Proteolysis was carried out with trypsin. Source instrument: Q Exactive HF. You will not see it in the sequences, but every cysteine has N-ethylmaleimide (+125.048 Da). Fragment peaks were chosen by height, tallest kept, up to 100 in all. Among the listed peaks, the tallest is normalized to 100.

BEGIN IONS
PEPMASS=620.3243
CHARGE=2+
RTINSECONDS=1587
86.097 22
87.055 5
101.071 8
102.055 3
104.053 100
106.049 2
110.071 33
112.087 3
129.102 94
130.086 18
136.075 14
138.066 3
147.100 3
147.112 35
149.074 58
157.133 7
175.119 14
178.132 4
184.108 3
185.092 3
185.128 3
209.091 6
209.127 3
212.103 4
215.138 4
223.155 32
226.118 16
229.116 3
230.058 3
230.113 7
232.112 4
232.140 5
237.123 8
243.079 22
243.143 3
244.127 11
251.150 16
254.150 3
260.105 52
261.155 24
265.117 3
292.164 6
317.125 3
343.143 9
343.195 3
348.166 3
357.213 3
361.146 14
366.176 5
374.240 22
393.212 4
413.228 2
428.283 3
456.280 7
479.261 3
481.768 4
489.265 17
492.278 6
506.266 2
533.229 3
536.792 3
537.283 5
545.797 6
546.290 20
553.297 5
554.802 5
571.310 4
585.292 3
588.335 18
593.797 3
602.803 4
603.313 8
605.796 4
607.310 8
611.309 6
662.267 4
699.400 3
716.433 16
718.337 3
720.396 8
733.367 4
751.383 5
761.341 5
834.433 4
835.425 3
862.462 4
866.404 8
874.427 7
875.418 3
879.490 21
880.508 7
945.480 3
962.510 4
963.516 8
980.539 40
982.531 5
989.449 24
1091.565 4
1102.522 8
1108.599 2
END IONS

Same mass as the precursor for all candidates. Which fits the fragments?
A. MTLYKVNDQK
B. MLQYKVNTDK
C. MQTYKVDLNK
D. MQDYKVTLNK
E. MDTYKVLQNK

C fits best.

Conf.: very strong
Peak annotations: 147.112 is y_1, 261.155 is y_2, 374.240 is y_3, 489.265 is y_4, 588.335 is y_5, 716.433 is y_6, 879.490 is y_7, 980.539 is y_8, 1108.599 is y_9, 554.802 is y_9²⁺, 260.105 is b_2, 751.383 is b_6, 866.404 is b_7, 129.102 is y_1-H2O, 130.086 is y_1-NH3, 243.143 is y_2-H2O, 244.127 is y_2-NH3, 357.213 is y_3-NH3, 571.310 is y_5-NH3, 699.400 is y_6-NH3, 862.462 is y_7-NH3, 963.516 is y_8-NH3, 481.768 is y_8-H2O²⁺, 1091.565 is y_9-NH3, 545.797 is y_9-H2O²⁺, 546.290 is y_9-NH3²⁺, 243.079 is b_2-NH3, 343.143 is b_3-H2O, 733.367 is b_6-H2O, 232.112 is a_2, 212.103 is int. QT-H2O, 229.116 is int. DL, 230.113 is int. QT, 237.123 is int. TY-CO, 265.117 is int. TY, 292.164 is int. YK, 343.195 is int. KVD, 393.212 is int. TYK, 456.280 is int. KVDL, 492.278 is int. TYKV, 86.097 is L/I immonium, 87.055 is N immonium, 101.071 is Q immonium, 104.053 is M immonium, 136.075 is Y immonium
Likely co-fragmented peptide: HIDLVEGDEGR (2+, m/z 620.30): 175.119 is y_1, 232.140 is y_2, 251.150 is b_2, 366.176 is b_3, 479.261 is b_4, 533.229 is y_5, 761.341 is y_7, 874.427 is y_8, 989.449 is y_9